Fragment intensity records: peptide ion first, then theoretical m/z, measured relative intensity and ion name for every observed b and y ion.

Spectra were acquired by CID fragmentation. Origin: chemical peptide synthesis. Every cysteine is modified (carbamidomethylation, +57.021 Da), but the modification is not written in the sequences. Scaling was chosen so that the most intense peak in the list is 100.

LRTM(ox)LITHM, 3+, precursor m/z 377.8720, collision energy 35
150.058	10	y(1)
251.128	13	y(4) 2+
259.641	22	b(4) 2+
270.192	22	b(2)
287.117	6	y(2)
307.670	10	y(5) 2+
316.183	51	b(5) 2+
371.240	12	b(3)
388.165	100	y(3)
423.249	4	b(7) 2+
431.712	53	y(7) 2+
491.779	55	b(8) 2+
501.249	71	y(4)
509.762	19	y(8) 2+
518.276	32	b(4)
614.333	21	y(5)
631.360	46	b(5)

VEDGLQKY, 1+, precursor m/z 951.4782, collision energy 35
310.176	11	y(2)
344.145	7	b(3)
401.167	4	b(4)
438.235	17	y(3)
514.251	28	b(5)
551.319	5	y(4)
608.340	89	y(5)
642.309	82	b(6)
723.367	100	y(6)
770.404	67	b(7)
852.410	8	y(7)

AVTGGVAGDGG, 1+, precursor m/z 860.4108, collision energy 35
305.109	3	y(4)
329.182	3	b(4)
376.146	14	y(5)
386.203	3	b(5)
475.215	6	y(6)
485.272	20	b(6)
532.236	13	y(7)
556.309	24	b(7)
589.258	5	y(8)
613.330	16	b(8)
690.305	54	y(9)
728.357	100	b(9)
785.379	59	b(10)
789.374	3	y(10)

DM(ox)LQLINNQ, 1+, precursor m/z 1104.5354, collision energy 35
375.162	2	y(3)
376.154	5	b(3)
488.246	5	y(4)
504.212	8	b(4)
601.330	16	y(5)
617.296	39	b(5)
729.389	10	y(6)
730.380	100	b(6)
842.473	13	y(7)
844.423	26	b(7)
958.466	56	b(8)
989.508	10	y(8)

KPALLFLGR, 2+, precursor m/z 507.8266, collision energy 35
175.119	2	y(1)
226.155	13	b(2)
232.140	4	y(2)
262.184	4	b(5) 2+
297.192	2	b(3)
345.224	7	y(3)
392.260	2	b(7) 2+
395.253	8	y(7) 2+
410.276	10	b(4)
443.779	80	y(8) 2+
492.293	33	y(4)
523.360	10	b(5)
605.377	36	y(5)
670.429	3	b(6)
718.461	32	y(6)
783.513	3	b(7)
789.498	49	y(7)
840.534	2	b(8)
886.551	100	y(8)

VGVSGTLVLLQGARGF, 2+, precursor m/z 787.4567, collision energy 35
256.166	2	b(3)
343.198	5	b(4)
400.219	2	b(5)
450.246	14	y(4)
501.267	3	b(6)
507.267	83	y(5)
614.351	21	b(7)
616.362	2	y(12) 2+
635.326	71	y(6)
659.878	5	y(13) 2+
676.406	3	b(14) 2+
704.917	3	b(15) 2+
709.412	11	y(14) 2+
713.419	36	b(8)
737.922	5	y(15) 2+
748.410	92	y(7)
826.503	35	b(9)
861.494	100	y(8)
939.587	42	b(10)
960.562	71	y(9)
1067.646	45	b(11)
1073.647	26	y(10)
1124.667	9	b(12)
1174.694	9	y(11)
1231.716	14	y(12)
1318.748	9	y(13)

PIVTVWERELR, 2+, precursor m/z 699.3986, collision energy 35
211.144	9	b(2)
288.203	66	y(2)
310.213	10	b(3)
411.260	7	b(4)
417.246	12	y(3)
444.738	1	y(6) 2+
494.272	3	y(7) 2+
510.329	5	b(5)
544.796	4	y(8) 2+
555.801	12	b(9) 2+
573.347	31	y(4)
594.330	11	y(9) 2+
612.343	2	b(10) 2+
650.872	6	y(10) 2+
825.451	8	b(7)
888.469	9	y(6)
981.552	8	b(8)
987.537	3	y(7)
1088.585	4	y(8)
1110.594	100	b(9)
1187.653	3	y(9)
1223.678	24	b(10)

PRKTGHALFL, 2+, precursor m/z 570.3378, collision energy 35
254.161	4	b(2)
279.170	8	y(2)
339.196	2	b(6) 2+
374.714	5	b(7) 2+
382.256	3	b(3)
392.254	1	y(3)
431.256	48	b(8) 2+
483.304	1	b(4)
504.791	100	b(9) 2+
540.325	3	b(5)
677.384	7	b(6)
748.421	7	b(7)
758.420	2	y(7)
861.505	8	b(8)
886.515	2	y(8)

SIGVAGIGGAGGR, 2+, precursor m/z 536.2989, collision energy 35
201.123	11	b(2)
232.140	2	y(2)
258.145	13	b(3)
289.162	9	y(3)
294.167	1	y(7) 2+
322.677	1	y(8) 2+
357.213	23	b(4)
358.196	8	y(9) 2+
360.199	5	y(4)
407.730	2	y(10) 2+
417.220	29	y(5)
428.250	21	b(5)
436.241	34	y(11) 2+
474.242	91	y(6)
485.272	5	b(6)
492.783	1	y(12) 2+
587.326	15	y(7)
598.356	23	b(7)
644.347	83	y(8)
655.377	11	b(8)
712.399	2	b(9)
715.385	100	y(9)
783.436	6	b(10)
814.453	4	y(10)
840.457	3	b(11)
871.474	37	y(11)
897.479	1	b(12)